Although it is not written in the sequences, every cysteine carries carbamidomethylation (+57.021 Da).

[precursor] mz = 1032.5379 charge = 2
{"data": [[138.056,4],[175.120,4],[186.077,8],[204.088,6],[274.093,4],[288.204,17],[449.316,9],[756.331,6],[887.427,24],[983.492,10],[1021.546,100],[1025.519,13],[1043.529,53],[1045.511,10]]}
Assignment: ITNLCVIGGDGSLTGANVFR (prob. 0.30); else RLVACGSIWQGICQFLR (prob. 0.05)
Measured neutral mass: 2063.061 Da
Peaks accounted for (first sequence):
y1: 175.120
y10: 1021.546
b10: 1043.529
b10-18: 1025.519

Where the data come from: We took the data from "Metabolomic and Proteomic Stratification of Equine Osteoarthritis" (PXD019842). Organism: Equus caballus. Recorded for this sample: material: synovial fluid; extract: ProteoMiner depleted. Digestion of the proteins employed trypsin. Mass spectrometer used: Q Exactive.